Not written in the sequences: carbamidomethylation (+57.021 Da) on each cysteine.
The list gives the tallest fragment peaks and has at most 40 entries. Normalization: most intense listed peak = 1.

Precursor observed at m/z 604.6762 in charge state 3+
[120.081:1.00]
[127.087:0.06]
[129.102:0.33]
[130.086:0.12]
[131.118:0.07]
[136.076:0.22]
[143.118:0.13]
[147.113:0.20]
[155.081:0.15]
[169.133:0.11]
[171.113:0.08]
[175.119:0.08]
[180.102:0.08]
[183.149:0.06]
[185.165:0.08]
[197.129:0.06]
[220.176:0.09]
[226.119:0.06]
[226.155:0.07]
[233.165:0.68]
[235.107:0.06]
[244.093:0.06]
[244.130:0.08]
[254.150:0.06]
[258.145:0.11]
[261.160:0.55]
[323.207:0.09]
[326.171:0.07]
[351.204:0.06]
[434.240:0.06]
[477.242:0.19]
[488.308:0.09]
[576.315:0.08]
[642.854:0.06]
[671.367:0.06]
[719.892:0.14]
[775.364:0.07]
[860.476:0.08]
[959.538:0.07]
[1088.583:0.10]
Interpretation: LFIPGPVEVKEDVLEK
Reliability: firm
Modified residues: none
Matched intensity: 71%
Neutral mass: 1811.007 Da
Assignments:
[120.081:1.00] "imm. F"
[127.087:0.06] "internal PG-CO"
[129.102:0.33] "y1-H2O"
[130.086:0.12] "y1-NH3"
[131.118:0.07] "unknown"
[136.076:0.22] "unknown"
[143.118:0.13] "unknown"
[147.113:0.20] "y1"
[155.081:0.15] "internal PG"
[169.133:0.11] "internal PV-CO"
[171.113:0.08] "unknown"
[175.119:0.08] "unknown"
[180.102:0.08] "unknown"
[183.149:0.06] "unknown"
[185.165:0.08] "unknown"
[197.129:0.06] "internal PV"
[220.176:0.09] "unknown"
[226.119:0.06] "unknown"
[226.155:0.07] "unknown"
[233.165:0.68] "a2"
[235.107:0.06] "unknown"
[244.093:0.06] "unknown"
[244.130:0.08] "unknown"
[254.150:0.06] "internal GPV"
[258.145:0.11] "y2-H2O"
[261.160:0.55] "b2"
[323.207:0.09] "unknown"
[326.171:0.07] "internal PVE"
[351.204:0.06] "internal PGPV"
[434.240:0.06] "unknown"
[477.242:0.19] "unknown"
[488.308:0.09] "y4"
[576.315:0.08] "unknown"
[642.854:0.06] "y11²⁺"
[671.367:0.06] "y12²⁺"
[719.892:0.14] "y13²⁺"
[775.364:0.07] "unknown"
[860.476:0.08] "y7"
[959.538:0.07] "y8"
[1088.583:0.10] "y9"

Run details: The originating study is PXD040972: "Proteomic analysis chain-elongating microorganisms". Conditions of this sample: organism: Clostridium kluyveri-dominated enrichment culture; material: cell pellet; medium: mineral medium. The peptides result from digestion with trypsin. The mass spectrometer used was Q Exactive, with HCD as the fragmentation method.